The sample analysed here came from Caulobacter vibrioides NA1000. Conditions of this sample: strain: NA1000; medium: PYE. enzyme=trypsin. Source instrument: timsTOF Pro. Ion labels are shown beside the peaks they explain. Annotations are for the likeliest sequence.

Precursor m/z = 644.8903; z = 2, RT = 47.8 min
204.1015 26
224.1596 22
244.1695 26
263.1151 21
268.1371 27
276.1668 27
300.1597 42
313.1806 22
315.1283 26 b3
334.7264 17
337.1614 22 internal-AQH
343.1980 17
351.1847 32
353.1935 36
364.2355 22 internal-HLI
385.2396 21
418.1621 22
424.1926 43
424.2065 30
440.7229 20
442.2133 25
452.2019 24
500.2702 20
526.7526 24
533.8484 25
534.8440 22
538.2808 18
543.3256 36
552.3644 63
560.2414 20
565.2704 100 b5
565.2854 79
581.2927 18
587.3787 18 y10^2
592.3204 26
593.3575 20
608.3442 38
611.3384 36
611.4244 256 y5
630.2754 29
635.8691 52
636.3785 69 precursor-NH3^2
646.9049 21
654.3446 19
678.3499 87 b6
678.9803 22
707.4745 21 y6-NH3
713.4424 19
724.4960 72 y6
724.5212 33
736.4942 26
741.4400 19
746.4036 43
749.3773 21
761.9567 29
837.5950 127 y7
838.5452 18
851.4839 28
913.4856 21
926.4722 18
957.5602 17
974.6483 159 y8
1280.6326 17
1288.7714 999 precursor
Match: DAQHLIPLLLR
ID confidence: almost certain
Mods: none | Molecular formula: C59H101N17O15 | Error: -0.2 ppm | Intensity explained: 59% | Cleavages seen: 5 of 10 | From protein: DUF2336 domain-containing protein (CCNA_00997, A0A0H3C584) | Position in protein: 172-182 | Neutral mass: 1287.766 Da